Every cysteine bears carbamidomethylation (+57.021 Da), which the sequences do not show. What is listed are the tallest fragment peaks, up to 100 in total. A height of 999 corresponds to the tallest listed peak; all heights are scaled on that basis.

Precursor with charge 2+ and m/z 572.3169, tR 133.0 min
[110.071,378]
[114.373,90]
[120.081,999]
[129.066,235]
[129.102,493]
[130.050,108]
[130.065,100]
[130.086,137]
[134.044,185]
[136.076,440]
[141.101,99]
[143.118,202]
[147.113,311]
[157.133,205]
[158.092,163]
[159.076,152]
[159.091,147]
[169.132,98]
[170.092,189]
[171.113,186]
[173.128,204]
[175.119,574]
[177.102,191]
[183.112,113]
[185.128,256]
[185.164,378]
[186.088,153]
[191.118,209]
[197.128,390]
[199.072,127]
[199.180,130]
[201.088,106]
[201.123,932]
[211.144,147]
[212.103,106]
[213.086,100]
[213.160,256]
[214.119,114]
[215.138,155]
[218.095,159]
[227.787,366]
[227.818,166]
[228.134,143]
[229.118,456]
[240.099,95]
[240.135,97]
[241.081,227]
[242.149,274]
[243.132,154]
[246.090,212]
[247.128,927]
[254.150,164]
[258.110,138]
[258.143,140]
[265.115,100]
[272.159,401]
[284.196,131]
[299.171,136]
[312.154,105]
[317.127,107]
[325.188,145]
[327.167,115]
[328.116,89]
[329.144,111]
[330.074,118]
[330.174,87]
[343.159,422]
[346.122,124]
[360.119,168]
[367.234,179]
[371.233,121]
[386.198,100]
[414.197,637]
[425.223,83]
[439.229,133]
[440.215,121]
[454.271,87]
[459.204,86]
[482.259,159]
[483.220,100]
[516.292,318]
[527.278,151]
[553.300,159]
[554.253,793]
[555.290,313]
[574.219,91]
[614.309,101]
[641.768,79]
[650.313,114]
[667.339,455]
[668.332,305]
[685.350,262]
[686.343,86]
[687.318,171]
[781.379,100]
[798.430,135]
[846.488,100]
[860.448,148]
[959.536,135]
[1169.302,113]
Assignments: 201.123 -> a2+ | 247.128 -> y2+ | 414.197 -> b4+ | 229.118 -> b2+ | 667.339 -> b7-H2O+ | 343.159 -> b3+ | 272.159 -> internal ALS | 668.332 -> b7-NH3+ | 685.350 -> b7+ | 134.044 -> y1+ | 254.150 -> internal ALS-H2O | 527.278 -> b5+ | 299.171 -> internal LNA | 798.430 -> b8+ | 284.196 -> internal ALV | 614.309 -> b6+
Ranking:
#1 DLNALSALVLD [99%]
Molecular formula: C50H86N12O18; Cleavages seen: 9 of 10; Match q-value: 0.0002; Protein: NEDD4-binding protein 1 (N4bp1, Q6A037); Species: Mus musculus; Neutral mass: 1142.619 Da

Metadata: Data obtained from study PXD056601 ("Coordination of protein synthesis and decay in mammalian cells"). The sample was prepared from Mus musculus. The proteins were cleaved with trypsin. Fragmentation by HCD; spectra measured on Orbitrap Exploris 480.